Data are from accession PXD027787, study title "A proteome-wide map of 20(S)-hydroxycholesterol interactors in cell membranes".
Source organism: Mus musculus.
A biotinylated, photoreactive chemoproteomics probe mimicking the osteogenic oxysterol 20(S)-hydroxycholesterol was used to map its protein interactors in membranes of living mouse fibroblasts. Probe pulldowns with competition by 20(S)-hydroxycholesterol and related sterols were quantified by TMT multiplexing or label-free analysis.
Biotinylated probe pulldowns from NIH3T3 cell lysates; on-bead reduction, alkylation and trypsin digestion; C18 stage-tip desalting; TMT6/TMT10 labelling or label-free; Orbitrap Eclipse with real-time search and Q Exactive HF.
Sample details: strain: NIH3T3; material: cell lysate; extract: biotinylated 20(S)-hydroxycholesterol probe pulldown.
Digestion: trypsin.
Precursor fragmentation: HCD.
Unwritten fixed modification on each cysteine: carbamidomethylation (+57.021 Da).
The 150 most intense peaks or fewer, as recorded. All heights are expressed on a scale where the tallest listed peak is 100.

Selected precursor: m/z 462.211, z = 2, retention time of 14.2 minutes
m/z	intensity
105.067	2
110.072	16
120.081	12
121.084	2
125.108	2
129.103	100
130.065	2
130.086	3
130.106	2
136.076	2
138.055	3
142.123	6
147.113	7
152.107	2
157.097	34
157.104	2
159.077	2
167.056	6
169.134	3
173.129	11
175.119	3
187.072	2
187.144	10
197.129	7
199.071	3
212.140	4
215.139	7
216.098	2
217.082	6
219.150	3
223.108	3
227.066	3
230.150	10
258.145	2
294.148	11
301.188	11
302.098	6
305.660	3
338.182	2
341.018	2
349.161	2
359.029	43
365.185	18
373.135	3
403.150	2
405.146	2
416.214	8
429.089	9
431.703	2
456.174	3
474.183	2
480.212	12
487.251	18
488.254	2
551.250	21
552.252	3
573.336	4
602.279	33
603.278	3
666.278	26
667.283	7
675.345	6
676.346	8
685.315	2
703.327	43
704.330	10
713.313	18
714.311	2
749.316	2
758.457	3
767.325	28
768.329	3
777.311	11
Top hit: [Carbamyl]-LTDADAM[Oxidation]K 0.90
Matched intensity: 70%; Source protein: ATP synthase F(1) complex subunit alpha, mitochondrial (Atp5f1a, Q03265); Protein positions: 263-270; Taxon: Mus musculus; Observed mass: 922.407 Da; Stretches of unproven order: none
Fragment matches: y1 = 147.11; y2 = 294.15; y3 = 365.19; y4 = 480.21; y5 = 551.25; y6 = 666.28; y7 = 767.33; b1 = 157.10; b2 = 258.15; b7 = 777.31; y1-NH3 = 130.09; y3-CH4SO = 301.19; y4-CH4SO = 416.21; y5-CH4SO = 487.25; y6-CH4SO = 602.28; y7-CH4SO = 703.33; y7-H2O = 749.32; b7-CH4SO = 713.31; a1 = 129.10; a2 = 230.15; int(DA-CO) = 159.08; int(DA) = 187.07; int(TD-H2O) = 199.07; int(TD) = 217.08; int(DAD) = 302.10; int(DADA) = 373.14; int(ADAM[Oxidation]) = 405.15; a1 iso1 = 130.11; y5-CH4SO iso1 = 488.25; y5 iso1 = 552.25; y6-CH4SO iso1 = 603.28; y6 iso1 = 667.28; y7-CH4SO iso1 = 704.33; b7-CH4SO iso1 = 714.31; y7 iso1 = 768.33